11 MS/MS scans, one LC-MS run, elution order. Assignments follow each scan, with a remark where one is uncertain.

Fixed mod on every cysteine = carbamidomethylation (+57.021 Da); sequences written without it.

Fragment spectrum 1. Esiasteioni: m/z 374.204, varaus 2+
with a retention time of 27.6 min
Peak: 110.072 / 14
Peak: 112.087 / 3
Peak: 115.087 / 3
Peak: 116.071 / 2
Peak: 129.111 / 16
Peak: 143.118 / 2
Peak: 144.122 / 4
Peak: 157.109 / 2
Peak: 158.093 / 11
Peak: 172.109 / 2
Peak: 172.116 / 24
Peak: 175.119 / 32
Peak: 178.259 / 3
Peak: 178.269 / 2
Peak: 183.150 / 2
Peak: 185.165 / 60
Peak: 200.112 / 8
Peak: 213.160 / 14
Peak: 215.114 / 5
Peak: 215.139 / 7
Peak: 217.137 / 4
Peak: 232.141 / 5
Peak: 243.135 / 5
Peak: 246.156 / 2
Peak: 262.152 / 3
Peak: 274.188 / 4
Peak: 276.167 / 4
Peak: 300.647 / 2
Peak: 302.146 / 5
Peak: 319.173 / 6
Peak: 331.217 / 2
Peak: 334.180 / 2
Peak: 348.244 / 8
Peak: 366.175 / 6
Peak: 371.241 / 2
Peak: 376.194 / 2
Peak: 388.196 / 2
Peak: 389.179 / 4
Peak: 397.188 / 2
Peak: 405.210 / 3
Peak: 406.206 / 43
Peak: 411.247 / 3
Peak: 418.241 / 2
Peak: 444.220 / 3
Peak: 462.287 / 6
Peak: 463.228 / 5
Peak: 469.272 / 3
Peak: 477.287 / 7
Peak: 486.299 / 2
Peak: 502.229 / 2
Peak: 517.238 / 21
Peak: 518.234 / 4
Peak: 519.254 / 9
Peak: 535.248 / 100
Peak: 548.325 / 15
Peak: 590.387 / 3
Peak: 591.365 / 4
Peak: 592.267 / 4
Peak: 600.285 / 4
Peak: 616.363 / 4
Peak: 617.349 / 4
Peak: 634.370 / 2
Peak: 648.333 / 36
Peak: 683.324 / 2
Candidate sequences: {"VLESSGR": "confident"}
Matched peaks:
mz,ion
112.087,immonium R-17
157.109,y(1)-18
158.093,y(1)-17
175.119,y(1)
185.165,a(2)
213.160,b(2)
215.114,y(2)-17
215.139,int(LE-28)
232.141,y(2)
243.135,int(LE)
302.146,y(3)-17
319.173,y(3)
388.196,y(4)-18
389.179,y(4)-17
406.206,y(4)
517.238,y(5)-18
535.248,y(5)
648.333,y(6)

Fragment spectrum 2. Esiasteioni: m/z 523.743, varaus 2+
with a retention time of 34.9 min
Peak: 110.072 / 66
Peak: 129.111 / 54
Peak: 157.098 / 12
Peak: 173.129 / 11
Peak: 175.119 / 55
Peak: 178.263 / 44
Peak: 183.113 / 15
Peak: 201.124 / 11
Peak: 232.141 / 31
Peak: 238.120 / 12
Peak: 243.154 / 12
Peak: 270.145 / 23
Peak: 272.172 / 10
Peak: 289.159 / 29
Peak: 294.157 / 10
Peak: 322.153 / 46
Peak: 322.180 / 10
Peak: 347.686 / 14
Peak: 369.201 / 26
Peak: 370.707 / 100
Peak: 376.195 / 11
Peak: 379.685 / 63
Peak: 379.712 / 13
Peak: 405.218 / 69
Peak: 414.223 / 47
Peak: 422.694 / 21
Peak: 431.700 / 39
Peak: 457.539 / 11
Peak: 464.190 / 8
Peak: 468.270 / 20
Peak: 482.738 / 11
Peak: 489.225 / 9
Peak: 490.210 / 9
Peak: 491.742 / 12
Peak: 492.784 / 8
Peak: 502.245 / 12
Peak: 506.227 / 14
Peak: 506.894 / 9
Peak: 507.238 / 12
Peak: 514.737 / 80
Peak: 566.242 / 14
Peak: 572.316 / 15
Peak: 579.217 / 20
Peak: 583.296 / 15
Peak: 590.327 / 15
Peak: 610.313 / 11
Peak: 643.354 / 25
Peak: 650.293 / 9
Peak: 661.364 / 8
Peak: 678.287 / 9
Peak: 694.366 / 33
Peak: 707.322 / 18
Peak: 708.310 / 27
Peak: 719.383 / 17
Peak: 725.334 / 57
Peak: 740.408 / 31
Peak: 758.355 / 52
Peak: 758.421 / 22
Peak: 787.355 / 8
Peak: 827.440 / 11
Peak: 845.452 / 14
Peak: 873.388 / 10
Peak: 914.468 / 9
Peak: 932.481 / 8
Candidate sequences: {"ELTHPM[Oxidation]M[Oxidation]R": "leaning"}
Matched peaks:
mz,ion
110.072,immonium H
175.119,y(1)
322.153,y(2)
491.742,p-64^2
502.245,y(4)-64
514.737,p-18^2
566.242,y(4)
707.322,b(6)-18
725.334,b(6)
Probable co-eluting peptide: LSSPATLNSR (2+, m/z 523.29): b(2) 201.124, y(3) 376.195, y(5) 590.327, y(6) 661.364, y(7) 758.421, y(8) 845.452, y(9) 932.481

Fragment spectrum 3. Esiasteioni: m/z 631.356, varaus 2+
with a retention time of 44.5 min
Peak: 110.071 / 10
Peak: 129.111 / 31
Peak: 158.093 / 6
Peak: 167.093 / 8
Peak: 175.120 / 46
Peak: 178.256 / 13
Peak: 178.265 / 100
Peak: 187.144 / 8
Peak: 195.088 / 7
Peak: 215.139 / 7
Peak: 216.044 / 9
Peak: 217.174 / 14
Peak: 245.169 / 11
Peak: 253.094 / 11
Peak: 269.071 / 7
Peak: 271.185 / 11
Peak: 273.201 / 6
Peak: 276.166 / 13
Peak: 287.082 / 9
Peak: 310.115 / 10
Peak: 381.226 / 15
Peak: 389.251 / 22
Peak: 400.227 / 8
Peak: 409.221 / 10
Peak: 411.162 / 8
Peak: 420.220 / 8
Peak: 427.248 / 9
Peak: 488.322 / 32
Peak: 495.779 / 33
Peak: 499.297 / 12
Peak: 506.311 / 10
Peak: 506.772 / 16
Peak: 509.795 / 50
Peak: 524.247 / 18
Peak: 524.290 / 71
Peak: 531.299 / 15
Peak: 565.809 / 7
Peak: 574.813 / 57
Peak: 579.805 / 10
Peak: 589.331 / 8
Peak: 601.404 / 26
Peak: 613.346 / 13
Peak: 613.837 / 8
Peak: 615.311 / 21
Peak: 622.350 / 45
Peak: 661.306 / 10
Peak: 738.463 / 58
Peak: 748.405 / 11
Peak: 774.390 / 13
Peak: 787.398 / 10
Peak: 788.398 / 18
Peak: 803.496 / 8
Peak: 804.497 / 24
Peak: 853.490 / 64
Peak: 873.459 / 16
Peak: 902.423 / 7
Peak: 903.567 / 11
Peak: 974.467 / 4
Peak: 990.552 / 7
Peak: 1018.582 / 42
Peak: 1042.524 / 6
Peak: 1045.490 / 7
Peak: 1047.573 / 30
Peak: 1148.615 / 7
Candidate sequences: {"LTGHDHIVLTR": "confident"}
Matched peaks:
mz,ion
110.071,immonium H
158.093,y(1)-17
167.093,int(GH-28)
175.120,y(1)
187.144,a(2)
195.088,int(GH)
215.139,b(2)
253.094,int(HD)
276.166,y(2)
310.115,int(GHD)
381.226,a(4)
389.251,y(3)
409.221,b(4)
411.162,int(TGHD)
427.248,y(7)^2
488.322,y(4)
495.779,y(8)^2
524.247,b(5)
524.290,y(9)^2
565.809,y(10)-18^2
574.813,y(10)^2
601.404,y(5)
622.350,p-18^2
661.306,b(6)
738.463,y(6)
774.390,b(7)
853.490,y(7)
873.459,b(8)
990.552,y(8)
1047.573,y(9)
1148.615,y(10)

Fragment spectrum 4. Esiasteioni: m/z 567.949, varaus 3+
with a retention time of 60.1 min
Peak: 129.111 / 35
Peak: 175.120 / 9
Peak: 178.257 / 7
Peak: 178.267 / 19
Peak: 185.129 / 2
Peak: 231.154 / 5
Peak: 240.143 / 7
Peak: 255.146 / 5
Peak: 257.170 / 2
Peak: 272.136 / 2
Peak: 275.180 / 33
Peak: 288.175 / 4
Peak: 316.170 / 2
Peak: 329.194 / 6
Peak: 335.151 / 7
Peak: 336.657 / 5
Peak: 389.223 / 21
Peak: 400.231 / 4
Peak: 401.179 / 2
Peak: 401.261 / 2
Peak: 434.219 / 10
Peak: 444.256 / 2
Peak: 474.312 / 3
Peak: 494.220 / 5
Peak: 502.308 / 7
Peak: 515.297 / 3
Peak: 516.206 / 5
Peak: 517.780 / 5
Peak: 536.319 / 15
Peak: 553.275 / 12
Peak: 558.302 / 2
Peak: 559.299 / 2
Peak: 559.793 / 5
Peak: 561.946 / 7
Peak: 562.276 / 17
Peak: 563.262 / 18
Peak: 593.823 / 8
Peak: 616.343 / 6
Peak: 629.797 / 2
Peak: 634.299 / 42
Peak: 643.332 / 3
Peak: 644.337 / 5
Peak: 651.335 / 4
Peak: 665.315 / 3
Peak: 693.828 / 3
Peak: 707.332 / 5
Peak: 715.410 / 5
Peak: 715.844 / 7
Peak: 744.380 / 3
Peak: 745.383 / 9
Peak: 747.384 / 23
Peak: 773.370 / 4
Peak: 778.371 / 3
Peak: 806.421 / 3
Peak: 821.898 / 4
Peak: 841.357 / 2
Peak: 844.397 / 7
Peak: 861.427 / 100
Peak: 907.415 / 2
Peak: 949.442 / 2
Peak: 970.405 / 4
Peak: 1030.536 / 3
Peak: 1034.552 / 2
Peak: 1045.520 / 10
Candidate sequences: {"RDEDRWEVTAATPR": "confident"}
Matched peaks:
mz,ion
175.120,y(1)
255.146,y(2)-17
272.136,b(2)
336.657,b(5)^2
401.179,b(3)
444.256,y(4)
494.220,b(7)^2
515.297,y(5)
516.206,b(4)
561.946,p-18^3
562.276,p-17^3
593.823,y(10)^2
616.343,y(6)
629.797,b(10)^2
651.335,y(11)^2
665.315,b(11)^2
707.332,b(12)-17^2
715.410,y(7)
715.844,b(12)^2
773.370,y(13)^2
841.357,b(6)-17
970.405,b(7)-17
1030.536,y(9)

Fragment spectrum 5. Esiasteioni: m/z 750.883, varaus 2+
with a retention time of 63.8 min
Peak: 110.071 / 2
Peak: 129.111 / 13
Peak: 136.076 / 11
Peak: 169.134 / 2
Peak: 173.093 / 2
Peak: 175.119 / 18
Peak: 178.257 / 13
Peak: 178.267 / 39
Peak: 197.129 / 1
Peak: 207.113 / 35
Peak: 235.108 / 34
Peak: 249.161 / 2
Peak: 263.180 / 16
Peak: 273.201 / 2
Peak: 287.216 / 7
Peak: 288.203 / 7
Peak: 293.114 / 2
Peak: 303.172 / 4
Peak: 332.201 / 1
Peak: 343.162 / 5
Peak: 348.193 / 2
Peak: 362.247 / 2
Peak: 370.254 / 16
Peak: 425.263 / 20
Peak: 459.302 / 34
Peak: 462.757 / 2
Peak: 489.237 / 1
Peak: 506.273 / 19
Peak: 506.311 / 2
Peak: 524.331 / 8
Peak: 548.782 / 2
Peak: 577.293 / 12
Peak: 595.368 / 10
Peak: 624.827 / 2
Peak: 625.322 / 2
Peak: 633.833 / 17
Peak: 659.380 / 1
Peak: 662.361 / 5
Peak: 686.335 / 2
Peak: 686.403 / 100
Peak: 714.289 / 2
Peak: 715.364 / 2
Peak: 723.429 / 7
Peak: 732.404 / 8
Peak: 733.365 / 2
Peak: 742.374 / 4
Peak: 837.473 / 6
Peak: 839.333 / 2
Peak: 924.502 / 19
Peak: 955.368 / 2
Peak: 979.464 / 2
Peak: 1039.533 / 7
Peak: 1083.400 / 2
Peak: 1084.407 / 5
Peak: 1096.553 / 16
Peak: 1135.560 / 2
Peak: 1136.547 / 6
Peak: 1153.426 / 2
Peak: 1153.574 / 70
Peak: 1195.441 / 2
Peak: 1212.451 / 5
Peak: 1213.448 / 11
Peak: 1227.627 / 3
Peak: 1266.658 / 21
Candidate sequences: {"AYLGGDSNQAVHIR": "confident"}
Matched peaks:
mz,ion
110.071,immonium H
136.076,immonium Y
175.119,y(1)
207.113,a(2)
235.108,b(2)
288.203,y(2)
343.162,int(LGGD)
348.193,b(3)
425.263,y(3)
462.757,y(8)^2
524.331,y(4)
548.782,y(10)^2
577.293,y(11)^2
595.368,y(5)
624.827,y(12)-18^2
625.322,y(12)-17^2
633.833,y(12)^2
715.364,y(13)^2
723.429,y(6)
742.374,p-17^2
837.473,y(7)
924.502,y(8)
1039.533,y(9)
1096.553,y(10)
1135.560,y(11)-18
1136.547,y(11)-17
1153.574,y(11)
1266.658,y(12)

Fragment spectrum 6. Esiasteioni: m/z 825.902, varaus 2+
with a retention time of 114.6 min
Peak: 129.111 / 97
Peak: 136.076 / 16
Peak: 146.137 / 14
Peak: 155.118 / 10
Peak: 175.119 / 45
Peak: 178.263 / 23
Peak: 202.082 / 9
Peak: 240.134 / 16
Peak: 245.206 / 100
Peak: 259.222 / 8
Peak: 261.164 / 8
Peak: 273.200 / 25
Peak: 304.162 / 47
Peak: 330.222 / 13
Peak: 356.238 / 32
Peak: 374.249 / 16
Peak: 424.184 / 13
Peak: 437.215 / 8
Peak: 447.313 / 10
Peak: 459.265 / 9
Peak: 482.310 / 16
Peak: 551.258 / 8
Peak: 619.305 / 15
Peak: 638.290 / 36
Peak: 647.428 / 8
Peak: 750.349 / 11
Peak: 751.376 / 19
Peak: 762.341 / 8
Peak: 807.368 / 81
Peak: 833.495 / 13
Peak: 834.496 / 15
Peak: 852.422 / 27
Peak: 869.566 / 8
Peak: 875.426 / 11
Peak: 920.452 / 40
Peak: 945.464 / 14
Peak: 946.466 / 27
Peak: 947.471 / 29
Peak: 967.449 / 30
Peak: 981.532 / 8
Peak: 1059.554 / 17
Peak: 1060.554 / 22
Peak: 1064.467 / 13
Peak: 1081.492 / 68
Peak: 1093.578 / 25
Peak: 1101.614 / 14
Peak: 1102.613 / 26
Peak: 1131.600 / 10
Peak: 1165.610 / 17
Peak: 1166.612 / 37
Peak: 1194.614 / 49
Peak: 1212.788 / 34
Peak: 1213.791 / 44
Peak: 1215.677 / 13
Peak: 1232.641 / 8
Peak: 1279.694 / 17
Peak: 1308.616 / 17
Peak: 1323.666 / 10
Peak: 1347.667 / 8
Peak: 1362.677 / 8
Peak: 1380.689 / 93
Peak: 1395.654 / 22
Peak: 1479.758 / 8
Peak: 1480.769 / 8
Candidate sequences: {"AAYDTAIAIEDVNER": "tentative"}
Matched peaks:
mz,ion
136.076,immonium Y
175.119,y(1)
304.162,y(2)
945.464,y(8)
1347.667,b(13)
Probable co-eluting peptide: GTVSNLNDTISNFDR (2+, m/z 826.90): y(3) 437.215, y(4) 551.258, y(5) 638.290, y(6) 751.376, y(7) 852.422, y(8) 967.449, y(9) 1081.492, y(11) 1308.616, y(12) 1395.654

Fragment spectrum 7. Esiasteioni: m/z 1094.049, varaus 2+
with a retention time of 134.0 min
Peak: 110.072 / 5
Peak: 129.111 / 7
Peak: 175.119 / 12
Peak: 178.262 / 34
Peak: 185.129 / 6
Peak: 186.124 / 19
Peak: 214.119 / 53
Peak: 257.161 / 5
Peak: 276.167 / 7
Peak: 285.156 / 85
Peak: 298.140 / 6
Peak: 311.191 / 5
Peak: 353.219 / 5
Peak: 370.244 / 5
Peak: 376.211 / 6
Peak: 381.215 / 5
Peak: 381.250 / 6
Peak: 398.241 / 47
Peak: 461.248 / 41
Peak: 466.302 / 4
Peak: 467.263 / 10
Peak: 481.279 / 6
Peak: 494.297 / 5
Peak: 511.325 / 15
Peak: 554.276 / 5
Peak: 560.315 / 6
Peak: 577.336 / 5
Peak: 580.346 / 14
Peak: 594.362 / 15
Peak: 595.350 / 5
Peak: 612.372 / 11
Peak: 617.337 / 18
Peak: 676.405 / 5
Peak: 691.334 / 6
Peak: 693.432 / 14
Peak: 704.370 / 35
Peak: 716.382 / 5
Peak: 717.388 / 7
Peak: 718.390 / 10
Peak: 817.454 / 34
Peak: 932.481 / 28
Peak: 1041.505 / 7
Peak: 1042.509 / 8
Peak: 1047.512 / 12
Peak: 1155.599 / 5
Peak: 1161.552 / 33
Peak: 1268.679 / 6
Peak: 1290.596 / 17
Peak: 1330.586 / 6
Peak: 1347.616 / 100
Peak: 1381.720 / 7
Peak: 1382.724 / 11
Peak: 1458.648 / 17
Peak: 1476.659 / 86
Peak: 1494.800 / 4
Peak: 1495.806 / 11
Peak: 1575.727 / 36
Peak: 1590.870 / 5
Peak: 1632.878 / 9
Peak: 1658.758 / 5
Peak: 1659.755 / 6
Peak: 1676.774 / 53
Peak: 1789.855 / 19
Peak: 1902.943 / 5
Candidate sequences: {"NVALLTVEGENDDISGVGQTR": "confident"}
Matched peaks:
mz,ion
175.119,y(1)
185.129,int(AL)
186.124,a(2)
214.119,b(2)
257.161,a(3)
276.167,y(2)
285.156,b(3)
370.244,a(4)
381.215,b(4)-17
398.241,b(4)
461.248,y(4)
494.297,b(5)-17
511.325,b(5)
560.315,y(5)
594.362,b(6)-18
595.350,b(6)-17
612.372,b(6)
617.337,y(6)
693.432,b(7)-18
704.370,y(7)
817.454,y(8)
932.481,y(9)
1047.512,y(10)
1161.552,y(11)
1290.596,y(12)
1330.586,y(13)-17
1347.616,y(13)
1458.648,y(14)-18
1476.659,y(14)
1575.727,y(15)
1658.758,y(16)-18
1659.755,y(16)-17
1676.774,y(16)
1789.855,y(17)
1902.943,y(18)

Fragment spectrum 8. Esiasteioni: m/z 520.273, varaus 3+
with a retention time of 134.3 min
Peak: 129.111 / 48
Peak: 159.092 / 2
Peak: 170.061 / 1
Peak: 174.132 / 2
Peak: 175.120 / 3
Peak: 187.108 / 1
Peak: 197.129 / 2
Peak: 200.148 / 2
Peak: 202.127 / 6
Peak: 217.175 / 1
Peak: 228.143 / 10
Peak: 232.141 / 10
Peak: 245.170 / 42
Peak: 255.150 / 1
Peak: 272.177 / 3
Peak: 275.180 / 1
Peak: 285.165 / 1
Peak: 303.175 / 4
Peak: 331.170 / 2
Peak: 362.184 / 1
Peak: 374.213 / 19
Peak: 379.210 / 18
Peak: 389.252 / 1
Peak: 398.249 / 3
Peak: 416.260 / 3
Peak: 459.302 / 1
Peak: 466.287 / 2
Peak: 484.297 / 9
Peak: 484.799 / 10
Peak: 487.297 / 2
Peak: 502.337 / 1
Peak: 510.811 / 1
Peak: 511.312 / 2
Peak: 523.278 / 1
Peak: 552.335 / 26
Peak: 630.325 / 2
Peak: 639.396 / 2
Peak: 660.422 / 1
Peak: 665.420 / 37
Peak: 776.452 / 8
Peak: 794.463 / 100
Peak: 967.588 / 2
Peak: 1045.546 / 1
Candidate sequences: {"WIDVENYHITLR": "fairly confident"}
Matched peaks:
mz,ion
159.092,immonium W
175.120,y(1)
272.177,a(2)
389.252,y(3)
502.337,y(4)
523.278,y(8)^2
630.325,y(10)^2
639.396,y(5)
1045.546,y(8)

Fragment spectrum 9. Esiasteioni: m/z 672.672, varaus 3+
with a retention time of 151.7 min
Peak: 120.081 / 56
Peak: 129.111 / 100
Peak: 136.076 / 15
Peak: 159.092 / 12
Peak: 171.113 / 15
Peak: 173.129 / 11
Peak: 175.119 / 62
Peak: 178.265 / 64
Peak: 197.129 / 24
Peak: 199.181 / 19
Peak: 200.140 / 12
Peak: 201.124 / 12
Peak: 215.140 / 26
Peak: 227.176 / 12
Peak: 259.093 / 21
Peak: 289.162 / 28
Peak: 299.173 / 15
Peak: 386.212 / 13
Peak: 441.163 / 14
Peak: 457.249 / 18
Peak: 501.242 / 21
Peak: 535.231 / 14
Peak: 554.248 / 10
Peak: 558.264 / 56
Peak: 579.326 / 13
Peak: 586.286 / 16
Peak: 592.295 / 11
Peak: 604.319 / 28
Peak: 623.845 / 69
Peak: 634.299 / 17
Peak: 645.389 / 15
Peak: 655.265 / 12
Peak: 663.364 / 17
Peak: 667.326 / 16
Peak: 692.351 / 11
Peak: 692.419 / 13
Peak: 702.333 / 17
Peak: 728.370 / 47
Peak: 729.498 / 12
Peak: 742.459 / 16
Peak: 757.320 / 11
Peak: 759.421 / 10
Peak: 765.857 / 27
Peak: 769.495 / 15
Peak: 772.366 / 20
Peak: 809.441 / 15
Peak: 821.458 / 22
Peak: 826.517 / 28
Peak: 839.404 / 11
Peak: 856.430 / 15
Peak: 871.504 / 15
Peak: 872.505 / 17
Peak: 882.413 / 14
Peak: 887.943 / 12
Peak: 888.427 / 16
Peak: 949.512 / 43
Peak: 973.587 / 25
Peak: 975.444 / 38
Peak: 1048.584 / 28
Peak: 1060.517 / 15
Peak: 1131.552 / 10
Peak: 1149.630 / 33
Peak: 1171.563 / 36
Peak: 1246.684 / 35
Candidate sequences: {"MGEGQVAVIAGFQGLGPDNR": "fairly confident"}
Matched peaks:
mz,ion
120.081,immonium F
175.119,y(1)
289.162,y(2)
299.173,int(QVA)
501.242,y(4)
558.264,y(5)
728.370,y(7)
772.366,b(8)
839.404,y(8)-17
856.430,y(8)
1060.517,y(10)
1131.552,y(11)

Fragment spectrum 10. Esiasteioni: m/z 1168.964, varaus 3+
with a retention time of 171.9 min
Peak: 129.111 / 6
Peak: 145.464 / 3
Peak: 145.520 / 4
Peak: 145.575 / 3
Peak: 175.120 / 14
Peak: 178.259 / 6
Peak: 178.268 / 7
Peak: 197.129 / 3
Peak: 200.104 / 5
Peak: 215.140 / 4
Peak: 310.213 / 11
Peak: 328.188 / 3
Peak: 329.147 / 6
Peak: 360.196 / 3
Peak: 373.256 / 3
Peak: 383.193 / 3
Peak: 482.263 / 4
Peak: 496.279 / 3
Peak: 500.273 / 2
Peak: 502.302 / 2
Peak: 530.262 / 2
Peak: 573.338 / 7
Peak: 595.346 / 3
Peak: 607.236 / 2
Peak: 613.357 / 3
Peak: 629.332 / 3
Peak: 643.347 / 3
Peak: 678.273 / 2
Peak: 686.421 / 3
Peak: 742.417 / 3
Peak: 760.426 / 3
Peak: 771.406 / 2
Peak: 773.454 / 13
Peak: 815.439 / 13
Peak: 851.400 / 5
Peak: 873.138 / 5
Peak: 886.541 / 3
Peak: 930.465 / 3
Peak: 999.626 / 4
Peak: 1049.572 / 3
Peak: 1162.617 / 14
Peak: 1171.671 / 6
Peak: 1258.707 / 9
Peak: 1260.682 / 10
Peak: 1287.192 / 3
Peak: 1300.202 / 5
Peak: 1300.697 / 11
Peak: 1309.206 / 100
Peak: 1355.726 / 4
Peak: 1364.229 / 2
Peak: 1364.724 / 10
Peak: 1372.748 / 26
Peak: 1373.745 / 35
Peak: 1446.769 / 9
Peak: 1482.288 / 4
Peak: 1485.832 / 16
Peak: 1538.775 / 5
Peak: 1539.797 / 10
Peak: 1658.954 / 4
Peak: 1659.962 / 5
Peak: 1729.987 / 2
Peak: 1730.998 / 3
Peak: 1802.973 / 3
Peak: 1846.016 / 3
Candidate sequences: {"LTLVDAFQPPVPETLRPVATTQTVDLAAAGAADR": "fairly confident"}
Matched peaks:
mz,ion
145.575,y(2)^2
175.120,y(1)
197.129,b(2)-18
200.104,int(AAG)
215.140,b(2)
310.213,b(3)-18
328.188,int(LVD)
595.346,b(6)-18
613.357,b(6)
742.417,b(7)-18
760.426,b(7)
815.439,y(9)
930.465,y(10)
1049.572,y(21)^2
1162.617,y(23)^2
1260.682,y(25)^2
1300.202,y(26)-18^2
1300.697,y(26)-17^2
1309.206,y(26)^2
1364.229,y(27)-18^2
1364.724,y(27)-17^2
1446.769,y(28)^2
1482.288,y(29)^2
1539.797,y(30)^2

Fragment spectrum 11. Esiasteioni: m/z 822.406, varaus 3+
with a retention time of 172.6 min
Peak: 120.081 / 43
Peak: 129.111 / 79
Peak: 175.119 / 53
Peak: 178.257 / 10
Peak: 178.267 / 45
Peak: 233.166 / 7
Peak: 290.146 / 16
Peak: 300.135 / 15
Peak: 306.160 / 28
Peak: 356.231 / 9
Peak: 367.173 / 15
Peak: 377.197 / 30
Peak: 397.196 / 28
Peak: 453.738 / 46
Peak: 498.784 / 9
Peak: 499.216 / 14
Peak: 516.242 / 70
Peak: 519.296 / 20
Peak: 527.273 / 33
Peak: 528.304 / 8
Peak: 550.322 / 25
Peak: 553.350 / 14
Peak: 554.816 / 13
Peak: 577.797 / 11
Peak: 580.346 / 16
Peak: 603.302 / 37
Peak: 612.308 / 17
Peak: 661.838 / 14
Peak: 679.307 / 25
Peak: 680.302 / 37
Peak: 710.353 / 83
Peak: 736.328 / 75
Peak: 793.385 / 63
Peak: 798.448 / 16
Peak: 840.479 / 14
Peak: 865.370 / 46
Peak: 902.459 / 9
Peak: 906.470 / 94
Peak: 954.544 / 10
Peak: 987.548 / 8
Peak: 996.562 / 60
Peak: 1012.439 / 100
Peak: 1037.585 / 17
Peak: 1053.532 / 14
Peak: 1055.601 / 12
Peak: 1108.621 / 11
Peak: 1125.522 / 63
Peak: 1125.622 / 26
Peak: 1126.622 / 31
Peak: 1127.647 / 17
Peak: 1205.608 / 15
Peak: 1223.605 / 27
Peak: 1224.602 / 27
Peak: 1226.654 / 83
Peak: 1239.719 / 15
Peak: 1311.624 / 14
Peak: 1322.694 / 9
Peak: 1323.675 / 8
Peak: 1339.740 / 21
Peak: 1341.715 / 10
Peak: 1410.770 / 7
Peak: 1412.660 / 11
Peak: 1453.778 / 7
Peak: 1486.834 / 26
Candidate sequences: {"HSAAPTDLIFTSVLFEGYPEDR": "confident"}
Matched peaks:
mz,ion
120.081,immonium F
175.119,y(1)
290.146,y(2)
367.173,b(4)
397.196,b(8)^2
453.738,b(9)^2
499.216,y(4)-17
516.242,y(4)
527.273,b(10)^2
577.797,b(11)^2
612.308,b(12)-18^2
661.838,b(13)-18^2
679.307,y(5)
680.302,b(7)
736.328,y(6)
793.385,b(8)
865.370,y(7)
906.470,b(9)
1012.439,y(8)
1053.532,b(10)
1125.522,y(9)
1223.605,b(12)-18
1224.602,y(10)
1311.624,y(11)
1412.660,y(12)
1453.778,b(14)

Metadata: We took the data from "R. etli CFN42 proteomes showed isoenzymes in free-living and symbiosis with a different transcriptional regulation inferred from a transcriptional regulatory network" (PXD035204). The sample was sourced from Rhizobium etli CFN 42. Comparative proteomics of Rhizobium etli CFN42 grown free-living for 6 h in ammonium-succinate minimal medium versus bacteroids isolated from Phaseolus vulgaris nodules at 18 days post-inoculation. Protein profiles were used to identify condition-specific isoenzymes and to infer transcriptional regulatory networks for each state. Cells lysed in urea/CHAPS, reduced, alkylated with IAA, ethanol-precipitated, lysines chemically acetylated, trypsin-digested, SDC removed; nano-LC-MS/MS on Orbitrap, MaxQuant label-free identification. Conditions of this sample: strain: CFN42; material: free-living cells; setting: free-living culture; time: 6 h growth; medium: minimal medium with ammonium chloride and succinate. The protease used was trypsin. Mass spectrometer: LTQ. Fragmentation method: HCD.